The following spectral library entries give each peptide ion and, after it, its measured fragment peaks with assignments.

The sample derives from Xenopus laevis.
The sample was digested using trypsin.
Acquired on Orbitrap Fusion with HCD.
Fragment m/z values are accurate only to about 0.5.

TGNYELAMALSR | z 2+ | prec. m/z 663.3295
129.1|24; 136.1|21 = immonium Y; 147.1|14; 159.1|23 = b2; 175.2|14 = y1;
187.1|85; 207.1|100; 215.1|32; 235.1|19; 243.2|14;
262.1|19 = y2; 273.1|44 = b3; 316.2|13; 344.1|20; 346.3|7;
375.3|14 = y3; 389.2|8; 391.2|10; 407.2|10; 408.2|14 = a4;
436.2|11 = b4; 446.3|28 = y4; 447.2|10 = y4 iso1; 484.2|8; 502.2|16;
520.2|15; 548.2|15 = b5-NH3; 560.3|8 = y5-NH3; 577.3|42 = y5; 578.3|18 = y5 iso1;
601.4|30; 641.4|13; 648.3|95 = y6; 649.3|50 = y6 iso1; 657.0|12;
748.2|13; 753.4|6; 757.8|7; 761.4|92 = y7; 762.4|46 = y7 iso1;
771.5|6; 863.4|12 = b8-NH3; 872.4|13 = y8-H2O; 873.4|7; 887.7|6;
890.4|67 = y8; 891.5|45 = y8 iso1; 900.5|5; 903.5|5; 914.5|9;
978.4|10; 1028.6|17; 1053.5|42 = y9; 1054.5|32 = y9 iso1; 1055.5|10;
1063.3|8; 1092.5|30; 1167.6|9 = y10; 1168.6|6 = y10 iso1; 1201.5|19;
1202.5|26; 1203.5|8; 1235.5|5; 1236.5|7
Probability correct: 99%

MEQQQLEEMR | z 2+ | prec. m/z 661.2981
129.0|100; 136.1|53; 147.1|39; 175.1|59 = y1; 188.1|37;
199.1|27; 226.1|35; 233.1|73 = a2; 240.1|45; 244.2|29;
257.1|27; 261.1|40 = b2; 306.2|52 = y2; 337.1|16; 368.1|39;
369.1|25; 385.1|16; 389.1|25 = b3; 435.1|39 = y3; 436.1|25;
455.4|21; 458.0|25; 473.2|25; 492.2|24; 511.1|23;
514.3|31; 522.3|63; 546.2|24 = y4-H2O; 564.2|68 = y4; 570.3|23;
629.1|77; 652.6|67 = precursor-H2O 2+; 677.3|81 = y5; 706.4|18; 735.1|23;
736.6|27; 737.2|29; 788.3|24 = y6-NH3; 789.5|22; 804.5|18;
805.4|77 = y6; 806.3|22 = y6 iso1; 813.5|18; 821.6|21; 884.6|29;
916.3|27; 917.3|16; 933.4|73 = y7; 934.3|38 = y7 iso1; 935.4|12;
949.6|12; 1044.5|33; 1045.4|15; 1050.4|21; 1053.5|21;
1061.4|45 = y8; 1062.5|49; 1136.7|14; 1172.5|13 = y9-H2O; 1173.4|16;
1190.7|11; 1191.5|19; 1304.6|12; 1305.6|14
Probability correct: 99%

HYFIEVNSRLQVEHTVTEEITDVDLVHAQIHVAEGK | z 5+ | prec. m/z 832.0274
129.1|36 = y1-H2O; 136.1|13 = immonium Y; 147.1|15 = y1; 204.1|43 = y2; 228.1|21;
273.0|55 = a2; 274.2|17; 301.0|86 = b2; 302.2|12; 315.2|20 = y3-H2O;
404.2|39 = y4; 405.2|14 = y4 iso1; 430.2|20 = b3-H2O; 431.1|18; 448.2|22 = b3;
503.2|15 = y5; 545.3|30 = y10 2+; 546.4|19; 585.3|60; 594.8|25 = y11 2+;
604.1|84; 612.9|86; 618.9|56; 646.1|27; 679.7|45;
685.5|28; 722.5|48; 728.6|43 = b18 3+; 755.4|24; 765.6|23;
766.5|23; 771.8|100; 808.5|77 = b13 2+; 809.4|54; 828.7|61 = precursor-H2O 5+;
866.7|51 = y16 2+; 881.3|45 = y8 or b22 3+; 923.3|34; 952.6|65 = y9; 953.5|36 = y9 iso1;
960.9|42; 965.1|68; 978.8|27; 1006.0|42; 1043.3|18;
1052.6|21; 1089.5|58 = y10; 1090.5|49 = y10 iso1; 1091.8|17; 1102.8|62 = y20 2+;
1103.6|46; 1152.3|25 = y21 2+; 1157.6|22; 1188.7|24 = y11; 1189.7|18 = y11 iso1;
1202.9|15 = y22 2+; 1203.8|13; 1207.4|26; 1208.8|20; 1252.8|19;
1278.4|12; 1316.8|16; 1416.8|15 = y13; 1417.8|16 = y13 iso1
Probability correct: 98%

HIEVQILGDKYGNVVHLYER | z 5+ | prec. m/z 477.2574
129.1|100; 136.0|28 = immonium Y; 147.1|15; 175.1|23 = y1; 197.2|13;
199.2|33; 223.2|46 = a2; 226.1|18; 227.2|13; 251.1|55 = b2;
271.1|12; 283.1|10; 304.1|13 = y2; 359.3|39 = y5 2+; 362.1|52 = b3-H2O;
363.0|19; 380.1|36 = b3; 381.1|14; 467.1|34 = y3; 480.2|18;
496.2|31; 497.2|16; 517.4|29; 543.9|50 = y9 2+; 545.0|15;
555.1|36 = y14 3+; 580.2|56 = y4; 581.2|19 = y4 iso1; 607.3|52 = b5; 608.3|24 = b5 iso1;
614.4|11; 625.5|36 = y10 2+; 644.4|7; 689.4|16 = y11 2+; 717.3|92 = y5;
718.3|42 = y5 iso1; 719.4|12; 720.3|17 = b6; 734.4|10 = b13 2+; 775.5|15 = y13 2+ or b14-NH3 2+;
816.3|29 = y6; 817.3|18 = y6 iso1; 832.2|7 = y14 2+; 833.1|9; 847.4|13;
848.4|6; 901.4|3; 915.5|7 = y7; 916.5|3 = y7 iso1; 946.5|9;
947.4|6; 960.4|3; 1014.5|4; 1030.7|2; 1086.4|19 = y9;
1087.5|15 = y9 iso1; 1088.5|5; 1098.4|2; 1234.6|1; 1249.6|7 = y10;
1250.6|6 = y10 iso1; 1251.6|3
Probability correct: 99%

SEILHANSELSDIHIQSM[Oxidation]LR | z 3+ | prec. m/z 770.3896
129.2|100; 130.1|26; 136.1|69; 143.1|28; 147.1|33;
175.2|35 = y1; 217.1|67 = b2; 223.2|21; 227.2|23; 234.1|22;
244.1|32; 251.1|21; 323.2|19; 330.1|37 = b3; 331.1|22;
397.8|19; 404.1|21; 443.3|20 = b4; 450.9|59 = y7 2+; 475.4|25;
507.2|52 = y8 2+; 547.9|27 = b10 2+; 580.2|38 = b5; 586.3|44; 590.3|27;
597.4|42; 623.4|38; 650.4|54 = y5; 651.4|49; 652.3|74;
664.9|43 = y11 2+; 697.2|35; 723.8|44; 749.4|72; 763.3|58 = y6;
765.2|55; 830.5|83; 833.6|48; 834.3|39; 836.5|50;
866.1|35; 899.7|34; 900.5|29; 902.6|35; 904.7|33;
934.5|87; 979.7|37; 990.8|29 = y17 2+; 1000.9|39; 1046.1|31;
1048.6|24; 1051.2|22; 1065.0|22; 1075.8|20; 1129.7|20;
1160.4|25; 1211.4|18; 1229.2|19; 1279.5|21 = b12-NH3; 1296.7|29 = b12;
1297.7|26 = b12 iso1; 1298.7|27; 1328.6|18 = y11; 1410.8|21
Probability correct: 99%